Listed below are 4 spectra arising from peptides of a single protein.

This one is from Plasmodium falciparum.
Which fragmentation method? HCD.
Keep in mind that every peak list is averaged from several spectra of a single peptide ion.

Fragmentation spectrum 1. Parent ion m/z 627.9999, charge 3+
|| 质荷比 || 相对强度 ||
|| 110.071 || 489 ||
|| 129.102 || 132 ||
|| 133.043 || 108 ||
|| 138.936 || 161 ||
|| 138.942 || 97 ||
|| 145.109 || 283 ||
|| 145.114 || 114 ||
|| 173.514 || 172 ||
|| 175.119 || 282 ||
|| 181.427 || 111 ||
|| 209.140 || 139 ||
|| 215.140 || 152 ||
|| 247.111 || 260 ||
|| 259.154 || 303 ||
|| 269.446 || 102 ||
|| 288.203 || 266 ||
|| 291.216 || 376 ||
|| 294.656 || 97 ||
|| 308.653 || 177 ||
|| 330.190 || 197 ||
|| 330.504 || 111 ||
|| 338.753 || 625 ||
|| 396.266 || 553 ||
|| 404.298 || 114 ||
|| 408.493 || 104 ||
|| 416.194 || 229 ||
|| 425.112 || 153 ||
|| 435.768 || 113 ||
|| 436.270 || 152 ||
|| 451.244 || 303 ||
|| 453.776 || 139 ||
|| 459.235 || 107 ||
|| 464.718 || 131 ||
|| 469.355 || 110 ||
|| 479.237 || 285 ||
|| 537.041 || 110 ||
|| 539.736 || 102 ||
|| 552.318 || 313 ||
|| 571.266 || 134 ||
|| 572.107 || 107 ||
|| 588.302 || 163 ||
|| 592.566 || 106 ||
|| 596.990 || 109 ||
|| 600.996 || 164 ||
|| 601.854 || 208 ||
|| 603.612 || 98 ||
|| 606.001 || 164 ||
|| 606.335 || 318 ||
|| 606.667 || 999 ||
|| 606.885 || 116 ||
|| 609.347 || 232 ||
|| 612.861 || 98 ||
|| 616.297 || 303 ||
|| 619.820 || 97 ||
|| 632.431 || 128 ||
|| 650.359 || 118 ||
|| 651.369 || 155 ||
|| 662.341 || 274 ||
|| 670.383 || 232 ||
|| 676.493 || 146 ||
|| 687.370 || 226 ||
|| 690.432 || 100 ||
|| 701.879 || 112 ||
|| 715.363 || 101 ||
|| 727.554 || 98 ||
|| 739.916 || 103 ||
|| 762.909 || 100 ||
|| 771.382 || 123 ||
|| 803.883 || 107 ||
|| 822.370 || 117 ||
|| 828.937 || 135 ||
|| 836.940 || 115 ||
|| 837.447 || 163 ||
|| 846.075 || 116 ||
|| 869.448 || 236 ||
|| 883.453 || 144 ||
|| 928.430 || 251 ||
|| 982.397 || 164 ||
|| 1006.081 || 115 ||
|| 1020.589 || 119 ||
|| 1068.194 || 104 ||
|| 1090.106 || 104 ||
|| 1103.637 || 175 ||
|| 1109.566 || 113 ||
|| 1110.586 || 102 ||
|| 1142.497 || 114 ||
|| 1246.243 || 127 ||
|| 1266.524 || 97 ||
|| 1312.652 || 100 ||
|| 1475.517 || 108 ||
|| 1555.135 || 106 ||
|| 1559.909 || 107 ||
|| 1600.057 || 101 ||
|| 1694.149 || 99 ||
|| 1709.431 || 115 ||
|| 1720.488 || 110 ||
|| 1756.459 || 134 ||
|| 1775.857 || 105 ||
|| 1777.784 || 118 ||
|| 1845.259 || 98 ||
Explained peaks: y1 +K[iTRAQ4plex] (291.216); y2 +L (404.298); y3 +K[iTRAQ4plex] (676.493); y3^2 (338.753); y4^2 +D (396.266); y5^2 +D (453.776); y6 +N (1020.589); b1 +[iTRAQ4plex]-N (259.154); b3 +GY (479.237); b4 +H (616.297); b4^2 (308.653); b5 +V (715.363); y7-CH4SO (1103.637); b9-CH4SO (1142.497); a3 (451.244); a4 (588.302); a5 (687.370); p-CH4SO^3 (606.667); immonium H (110.071); tag ion (145.109)
Top hit: [iTRAQ4plex]-NGYHVM[Oxidation]NDDK[iTRAQ4plex]LK[iTRAQ4plex] 0.99

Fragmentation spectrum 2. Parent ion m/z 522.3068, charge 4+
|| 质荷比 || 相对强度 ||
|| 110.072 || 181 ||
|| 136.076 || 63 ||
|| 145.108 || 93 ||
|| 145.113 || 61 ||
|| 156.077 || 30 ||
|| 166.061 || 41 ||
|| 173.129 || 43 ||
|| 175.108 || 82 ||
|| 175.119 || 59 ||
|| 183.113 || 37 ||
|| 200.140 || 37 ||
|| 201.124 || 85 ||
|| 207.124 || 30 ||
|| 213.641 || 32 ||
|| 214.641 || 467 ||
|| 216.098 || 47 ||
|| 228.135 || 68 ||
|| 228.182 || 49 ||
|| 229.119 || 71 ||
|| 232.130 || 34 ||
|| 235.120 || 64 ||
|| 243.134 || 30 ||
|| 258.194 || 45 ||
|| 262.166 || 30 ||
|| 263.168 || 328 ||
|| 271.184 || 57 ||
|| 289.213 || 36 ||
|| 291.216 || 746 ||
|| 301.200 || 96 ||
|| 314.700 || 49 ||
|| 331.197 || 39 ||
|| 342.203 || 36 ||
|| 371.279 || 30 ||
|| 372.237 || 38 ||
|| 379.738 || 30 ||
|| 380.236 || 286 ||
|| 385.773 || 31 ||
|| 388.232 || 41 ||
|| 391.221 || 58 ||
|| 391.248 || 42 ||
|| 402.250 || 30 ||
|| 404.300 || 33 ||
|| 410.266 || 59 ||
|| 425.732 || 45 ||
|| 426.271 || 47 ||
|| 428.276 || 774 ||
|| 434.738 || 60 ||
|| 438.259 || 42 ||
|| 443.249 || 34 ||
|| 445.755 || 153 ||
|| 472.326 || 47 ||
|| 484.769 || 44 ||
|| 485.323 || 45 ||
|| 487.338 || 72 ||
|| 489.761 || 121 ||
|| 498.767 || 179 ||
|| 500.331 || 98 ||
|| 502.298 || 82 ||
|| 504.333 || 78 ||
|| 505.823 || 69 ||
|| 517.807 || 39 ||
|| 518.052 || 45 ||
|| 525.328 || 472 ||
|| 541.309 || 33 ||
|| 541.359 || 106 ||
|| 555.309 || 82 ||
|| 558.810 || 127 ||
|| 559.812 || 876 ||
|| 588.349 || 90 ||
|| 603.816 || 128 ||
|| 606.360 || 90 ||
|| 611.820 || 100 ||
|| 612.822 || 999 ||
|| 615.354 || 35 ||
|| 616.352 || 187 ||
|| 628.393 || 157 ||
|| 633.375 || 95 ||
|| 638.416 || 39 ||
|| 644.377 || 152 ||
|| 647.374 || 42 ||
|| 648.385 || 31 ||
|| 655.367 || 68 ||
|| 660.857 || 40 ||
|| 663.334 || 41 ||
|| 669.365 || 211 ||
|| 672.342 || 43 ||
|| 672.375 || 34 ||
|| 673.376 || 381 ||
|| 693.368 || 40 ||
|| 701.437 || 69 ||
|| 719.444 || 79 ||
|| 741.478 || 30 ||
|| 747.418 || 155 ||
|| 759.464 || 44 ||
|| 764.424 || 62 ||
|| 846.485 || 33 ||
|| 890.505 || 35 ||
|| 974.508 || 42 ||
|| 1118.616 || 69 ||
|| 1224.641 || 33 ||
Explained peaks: y1 +K[iTRAQ4plex] (291.216); y2 +H (428.276); y2^2 (214.641); y3 +I (541.359); y3^2 (271.184); y4 +S (628.393); y4^2 (314.700); y5 +L (741.478); b2 +[iTRAQ4plex]-NL (372.237); b4 +K[iTRAQ4plex]D (759.464); b4^2 (380.236); b5 +M (890.505); b5^2 (445.755); b6^2 +I (502.298); b7 +D (1118.616); b7^2 (559.812); b8^2 +I (616.352); b9^2 +N (673.376); y2-H2O (410.266); b11-H2O^2 (764.424); p-H2O^4 (517.807); p-NH3^4 (518.052); int LS-CO (173.129); int LS-H2O (183.113); int IN-CO (200.140); int LS (201.124); int IN (228.135); int ID (229.119); int IDI (342.203); int K[iTRAQ4plex]D (388.232); immonium H (110.072); tag ion (145.108)
Top hit: [iTRAQ4plex]-NLK[iTRAQ4plex]DMIDINLSIHK[iTRAQ4plex] 0.99

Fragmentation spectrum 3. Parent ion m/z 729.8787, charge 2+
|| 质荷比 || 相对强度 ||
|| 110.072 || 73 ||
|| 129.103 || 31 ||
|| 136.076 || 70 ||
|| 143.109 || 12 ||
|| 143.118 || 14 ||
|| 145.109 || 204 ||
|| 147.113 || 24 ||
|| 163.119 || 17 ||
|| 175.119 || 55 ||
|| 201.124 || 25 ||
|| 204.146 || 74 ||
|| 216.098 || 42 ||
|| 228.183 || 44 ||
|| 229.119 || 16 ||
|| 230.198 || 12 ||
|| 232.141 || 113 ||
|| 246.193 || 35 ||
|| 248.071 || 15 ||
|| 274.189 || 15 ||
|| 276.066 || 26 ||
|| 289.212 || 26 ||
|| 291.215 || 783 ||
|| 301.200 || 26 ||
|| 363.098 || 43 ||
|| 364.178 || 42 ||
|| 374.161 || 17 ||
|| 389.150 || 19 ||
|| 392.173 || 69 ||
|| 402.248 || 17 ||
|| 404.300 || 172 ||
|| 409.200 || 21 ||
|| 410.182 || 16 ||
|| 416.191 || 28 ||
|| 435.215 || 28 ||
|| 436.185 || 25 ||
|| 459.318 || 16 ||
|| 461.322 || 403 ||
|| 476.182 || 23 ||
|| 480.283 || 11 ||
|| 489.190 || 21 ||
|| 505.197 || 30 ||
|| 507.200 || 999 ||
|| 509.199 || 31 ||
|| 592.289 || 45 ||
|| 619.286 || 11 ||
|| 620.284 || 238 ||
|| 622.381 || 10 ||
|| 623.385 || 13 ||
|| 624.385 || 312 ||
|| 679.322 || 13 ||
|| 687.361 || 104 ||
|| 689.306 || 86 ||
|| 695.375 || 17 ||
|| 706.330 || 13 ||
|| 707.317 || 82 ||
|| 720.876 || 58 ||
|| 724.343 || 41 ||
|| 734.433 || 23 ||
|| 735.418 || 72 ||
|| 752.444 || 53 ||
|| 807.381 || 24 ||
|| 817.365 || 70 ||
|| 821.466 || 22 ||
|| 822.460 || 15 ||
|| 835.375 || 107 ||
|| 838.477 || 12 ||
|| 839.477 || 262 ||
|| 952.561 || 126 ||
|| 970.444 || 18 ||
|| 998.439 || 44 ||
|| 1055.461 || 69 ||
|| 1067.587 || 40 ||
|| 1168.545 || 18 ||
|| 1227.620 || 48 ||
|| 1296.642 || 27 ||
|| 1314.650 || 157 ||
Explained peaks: y1 +K[iTRAQ4plex] (291.215); y2 +I (404.300); y3 +G (461.322); y4 +Y (624.385); y5 +Q (752.444); y6 +S (839.477); y7 +I (952.561); y8 +D (1067.587); y9 +C[Carbamidomethyl] (1227.620); b1 +[iTRAQ4plex]-S (232.141); b2 +C[Carbamidomethyl] (392.173); b3 +D (507.200); b4 +I (620.284); b5 +S (707.317); b6 +Q (835.375); b7 +Y (998.439); b8 +G (1055.461); b9 +I (1168.545); y1-NH3 (274.189); y5-NH3 (735.418); y6-H2O (821.466); b2-H2O (374.161); b3-H2O (489.190); b5-H2O (689.306); b6-H2O (817.365); a1 (204.146); a2 (364.178); a4 (592.289); a5 (679.322); a6 (807.381); a7 (970.444); p-H2O^2 (720.876); int IS (201.124); int SQ (216.098); int DI (229.119); int C[Carbamidomethyl]D-CO (248.071); int C[Carbamidomethyl]D (276.066); int C[Carbamidomethyl]DI (389.150); int SQYG (436.185); int C[Carbamidomethyl]DIS (476.182); immonium Y (136.076); tag ion (145.109); y6-H2O iso1 (822.460)
Top hit: [iTRAQ4plex]-SC[Carbamidomethyl]DISQYGIK[iTRAQ4plex] 0.99

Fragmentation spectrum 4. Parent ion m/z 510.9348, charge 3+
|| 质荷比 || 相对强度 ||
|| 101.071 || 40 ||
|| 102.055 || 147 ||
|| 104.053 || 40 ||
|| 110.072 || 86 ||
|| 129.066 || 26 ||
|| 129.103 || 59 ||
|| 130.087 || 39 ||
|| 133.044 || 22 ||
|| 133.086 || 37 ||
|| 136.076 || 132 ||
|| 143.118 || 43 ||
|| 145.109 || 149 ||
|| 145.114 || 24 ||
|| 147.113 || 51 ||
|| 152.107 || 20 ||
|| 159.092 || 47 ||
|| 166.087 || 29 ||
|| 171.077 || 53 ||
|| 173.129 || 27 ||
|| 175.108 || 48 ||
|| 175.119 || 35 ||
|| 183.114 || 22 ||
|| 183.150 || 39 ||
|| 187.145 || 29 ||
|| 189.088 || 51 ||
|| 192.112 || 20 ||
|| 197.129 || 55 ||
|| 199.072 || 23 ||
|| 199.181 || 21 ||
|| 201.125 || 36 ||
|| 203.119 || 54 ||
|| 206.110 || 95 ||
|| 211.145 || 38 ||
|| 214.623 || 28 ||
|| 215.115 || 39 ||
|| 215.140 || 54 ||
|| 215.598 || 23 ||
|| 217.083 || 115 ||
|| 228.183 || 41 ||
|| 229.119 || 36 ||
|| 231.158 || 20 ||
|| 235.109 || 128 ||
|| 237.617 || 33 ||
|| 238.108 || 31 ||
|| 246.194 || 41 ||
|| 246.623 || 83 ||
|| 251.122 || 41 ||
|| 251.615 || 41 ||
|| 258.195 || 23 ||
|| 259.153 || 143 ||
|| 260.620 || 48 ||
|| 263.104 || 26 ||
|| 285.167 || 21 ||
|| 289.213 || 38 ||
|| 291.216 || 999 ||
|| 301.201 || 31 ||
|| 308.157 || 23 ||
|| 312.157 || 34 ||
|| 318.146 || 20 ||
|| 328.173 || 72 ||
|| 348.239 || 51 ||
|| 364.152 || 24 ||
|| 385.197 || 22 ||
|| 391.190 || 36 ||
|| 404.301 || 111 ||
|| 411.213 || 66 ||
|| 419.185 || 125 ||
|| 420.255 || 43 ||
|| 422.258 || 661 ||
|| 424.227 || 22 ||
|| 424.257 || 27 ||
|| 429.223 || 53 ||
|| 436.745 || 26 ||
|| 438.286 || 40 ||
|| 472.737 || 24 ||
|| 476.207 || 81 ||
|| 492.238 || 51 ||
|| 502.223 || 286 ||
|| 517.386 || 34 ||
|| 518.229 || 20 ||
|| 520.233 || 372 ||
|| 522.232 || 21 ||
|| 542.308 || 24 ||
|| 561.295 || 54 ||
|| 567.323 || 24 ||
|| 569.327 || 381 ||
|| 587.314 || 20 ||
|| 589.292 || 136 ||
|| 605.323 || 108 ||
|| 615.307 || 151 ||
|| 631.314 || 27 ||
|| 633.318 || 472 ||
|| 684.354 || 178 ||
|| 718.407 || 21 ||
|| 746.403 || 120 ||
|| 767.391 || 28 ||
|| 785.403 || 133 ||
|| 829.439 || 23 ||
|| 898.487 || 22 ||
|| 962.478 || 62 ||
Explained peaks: y1 +K[iTRAQ4plex] (291.216); y2 +M (422.258); y3 +F (569.327); y3^2 (285.167); y4 +D (684.354); y5 +T (785.403); y6 +L (898.487); b1 +[iTRAQ4plex]-N (259.153); b2 +C[Carbamidomethyl] (419.185); b3 +T (520.233); b4 +L (633.318); b5 +L (746.403); b7 +TD (962.478); y2-NH3^2 (203.119); y5-H2O (767.391); b3-H2O (502.223); b4-H2O (615.307); b6-H2O (829.439); a1 (231.158); a2 (391.190); a3 (492.238); a4 (605.323); a5 (718.407); int TL-CO (187.145); int TD-CO (189.088); int TL-H2O (197.129); int TD-H2O (199.072); int TL (215.140); int TD (217.083); int DF-CO (235.109); int DF (263.104); int TDF (364.152); immonium M (104.053); immonium C(cam) (133.044); tag ion (145.109)
Top hit: [iTRAQ4plex]-NC[Carbamidomethyl]TLLTDFMK[iTRAQ4plex] 0.99

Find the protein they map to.
High molecular weight rhoptry protein 2 (RhopH2, C0H571).

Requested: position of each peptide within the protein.
NGYHVMNDDKLK (632-643), NCTLLTDFMK (790-799), SCDISQYGIK (870-879), NLKDMIDINLSIHK (882-895).

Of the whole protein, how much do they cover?
3%, that is 46 of 1378 residues.